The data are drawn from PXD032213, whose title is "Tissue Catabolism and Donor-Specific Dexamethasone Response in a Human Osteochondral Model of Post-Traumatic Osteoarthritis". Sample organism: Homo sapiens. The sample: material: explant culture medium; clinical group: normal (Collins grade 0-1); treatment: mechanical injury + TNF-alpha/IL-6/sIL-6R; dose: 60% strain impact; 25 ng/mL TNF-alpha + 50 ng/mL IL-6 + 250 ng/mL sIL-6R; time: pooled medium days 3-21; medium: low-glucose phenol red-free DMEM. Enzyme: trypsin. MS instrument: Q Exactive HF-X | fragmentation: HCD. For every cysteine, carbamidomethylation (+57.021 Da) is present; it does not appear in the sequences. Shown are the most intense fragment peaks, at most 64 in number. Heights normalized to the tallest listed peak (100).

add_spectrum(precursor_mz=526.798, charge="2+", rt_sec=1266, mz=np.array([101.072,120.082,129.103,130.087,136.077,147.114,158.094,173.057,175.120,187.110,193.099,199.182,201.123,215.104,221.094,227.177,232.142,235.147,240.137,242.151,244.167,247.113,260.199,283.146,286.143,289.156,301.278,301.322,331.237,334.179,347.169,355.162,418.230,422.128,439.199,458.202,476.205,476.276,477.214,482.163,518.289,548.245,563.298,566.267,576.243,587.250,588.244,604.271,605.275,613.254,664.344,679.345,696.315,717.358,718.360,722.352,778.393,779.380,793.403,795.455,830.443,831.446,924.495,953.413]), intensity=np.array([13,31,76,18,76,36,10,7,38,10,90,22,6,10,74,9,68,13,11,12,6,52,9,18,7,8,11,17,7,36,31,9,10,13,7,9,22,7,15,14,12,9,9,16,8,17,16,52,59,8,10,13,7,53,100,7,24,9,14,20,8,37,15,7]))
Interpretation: KEYMGLAIK [99%]
Modifications: none
Explained intensity: 21%
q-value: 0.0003
Source protein: Laminin subunit alpha-4 (LAMA4, Q16363)
Residues: 892-900
Species: Homo sapiens
Peak labels:
ion	m/z
y1 +K	147.114
y2 +I	260.199
y3 +A	331.237
y7	795.455
y8 +E	924.495
b6	722.352
b7 +A	793.403
y1-H2O	129.103
y1-NH3	130.087
b2-H2O	240.137
precursor-NH3++	518.289
immonium Y	136.077
Further peaks fit a co-eluting peptide: GYILQEDGR (2+), giving y1 175.120, b2 221.094, y2 232.142, b3 334.179, y3 347.169, y5 604.271, y6 717.358, y7 830.443